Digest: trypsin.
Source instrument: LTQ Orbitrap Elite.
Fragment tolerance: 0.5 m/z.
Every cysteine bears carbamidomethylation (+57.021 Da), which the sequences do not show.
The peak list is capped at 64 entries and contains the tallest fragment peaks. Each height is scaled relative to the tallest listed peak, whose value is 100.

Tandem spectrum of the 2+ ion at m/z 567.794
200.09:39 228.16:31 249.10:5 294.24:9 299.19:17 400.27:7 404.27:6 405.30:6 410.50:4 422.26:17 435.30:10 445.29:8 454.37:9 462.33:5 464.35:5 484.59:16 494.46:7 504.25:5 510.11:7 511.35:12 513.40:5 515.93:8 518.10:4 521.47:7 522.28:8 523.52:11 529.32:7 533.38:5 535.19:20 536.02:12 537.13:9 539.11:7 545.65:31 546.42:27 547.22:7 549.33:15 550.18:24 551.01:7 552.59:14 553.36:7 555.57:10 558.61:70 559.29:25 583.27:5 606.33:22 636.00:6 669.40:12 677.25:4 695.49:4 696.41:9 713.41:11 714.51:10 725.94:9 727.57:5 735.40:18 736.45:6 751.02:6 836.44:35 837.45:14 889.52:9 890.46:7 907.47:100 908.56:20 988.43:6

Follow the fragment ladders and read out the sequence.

The precursor has m/z 567.794 and charge 2+, which gives a neutral mass of 1133.573 Da.

Reading the y ions from the C-terminus, with water plus a proton (19.018) as the start:
y2 294.24: +275.22 = a gap consistent with C(+57.02) + D, or F + K/Q, or K/Q + M(+15.99)
y3 422.26: +128.02 = K/Q
y4 535.19: +112.93 = L/I
y5 606.33: +71.14 = A
y6 735.40: +129.07 = E
y7 836.44: +101.04 = T
y8 907.47: +71.03 = A
MH+ - last y ion: 227.11 = a gap consistent with A + R, or K/Q + V, or L/I + N

Beginning at a proton (1.007), read the b ions from the N-terminus:
b2 228.16: +227.15 = a gap consistent with A + R, or K/Q + V, or L/I + N
b3 299.19: +71.03 = A
b4 400.27: +101.08 = T
b5 529.32: +129.05 = E
b7 713.41: +184.09 = a gap consistent with A + L/I, or P + S
b9 988.43: +275.02 = a gap consistent with C(+57.02) + D, or F + K/Q, or K/Q + M(+15.99)
Step from the final b ion to the whole peptide (MH+ - H2O): 128.14 = K/Q

Given the precursor mass, the b ion at 988.43 and the y ion at 294.24 break bonds that are 147.08 apart: tentatively F, or M(+15.99)

Reading, N- to C-terminus: [227.15]ATEAL(K/Q)[147.08](K/Q) (unresolved stretches are given as masses). I and L are not distinguished.

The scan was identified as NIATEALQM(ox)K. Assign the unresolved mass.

227.15 Da is NI, whose residues add up to 227.127.
147.08 Da is M(ox), whose residues add up to 147.035.
The peptide's calculated mass is 1133.575 Da.

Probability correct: 99%
Peak assignments: 294.24 is y2+, 422.26 is y3+, 535.19 is y4+, 606.33 is y5+, 735.40 is y6+, 836.44 is y7+, 907.47 is y8+, 454.37 is y8++, 228.16 is b2+, 299.19 is b3+, 400.27 is b4+, 529.32 is b5+, 713.41 is b7+, 988.43 is b9+, 404.27 is y3-H2O+, 583.27 is b6-NH3+, 695.49 is b7-H2O+, 696.41 is b7-NH3+, 200.09 is a2+, 558.61 is prec-H2O++, 736.45 is y6+ isotope, 837.45 is y7+ isotope, 908.56 is y8+ isotope